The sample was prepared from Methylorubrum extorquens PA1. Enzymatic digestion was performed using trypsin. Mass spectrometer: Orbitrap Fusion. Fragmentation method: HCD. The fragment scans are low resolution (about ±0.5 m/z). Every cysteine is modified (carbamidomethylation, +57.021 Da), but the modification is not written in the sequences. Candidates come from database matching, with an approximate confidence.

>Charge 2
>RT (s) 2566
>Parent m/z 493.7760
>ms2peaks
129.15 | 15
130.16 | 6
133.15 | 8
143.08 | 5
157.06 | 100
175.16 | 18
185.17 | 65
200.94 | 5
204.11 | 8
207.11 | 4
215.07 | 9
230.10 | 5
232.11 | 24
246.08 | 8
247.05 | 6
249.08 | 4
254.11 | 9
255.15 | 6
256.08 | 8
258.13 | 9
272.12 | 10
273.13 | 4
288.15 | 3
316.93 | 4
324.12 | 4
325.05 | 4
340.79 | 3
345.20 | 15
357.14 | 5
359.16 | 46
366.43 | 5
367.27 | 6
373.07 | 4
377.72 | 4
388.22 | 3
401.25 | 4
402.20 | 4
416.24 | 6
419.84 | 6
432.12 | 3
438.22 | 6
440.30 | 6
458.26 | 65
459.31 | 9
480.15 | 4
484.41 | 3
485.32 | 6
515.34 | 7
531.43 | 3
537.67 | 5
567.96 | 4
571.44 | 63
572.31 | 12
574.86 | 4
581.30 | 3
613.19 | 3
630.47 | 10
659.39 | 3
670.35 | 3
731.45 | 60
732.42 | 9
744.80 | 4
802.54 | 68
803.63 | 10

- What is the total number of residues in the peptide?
  9 residues long.

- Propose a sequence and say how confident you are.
  1. ALACLVSPR, near certain

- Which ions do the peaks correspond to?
  y1 = 175.16, y2 = 272.12, y3 = 359.16, y4 = 458.26, y5 = 571.44, y6 = 731.45, y7 = 802.54, b2 = 185.17, b4 = 416.24, y2-H2O = 254.11, y4-H2O = 440.30, a4 = 388.22, a2 or y1-H2O = 157.06, y4 isotope = 459.31, y5 isotope = 572.31, y6 isotope = 732.42, y7 isotope = 803.63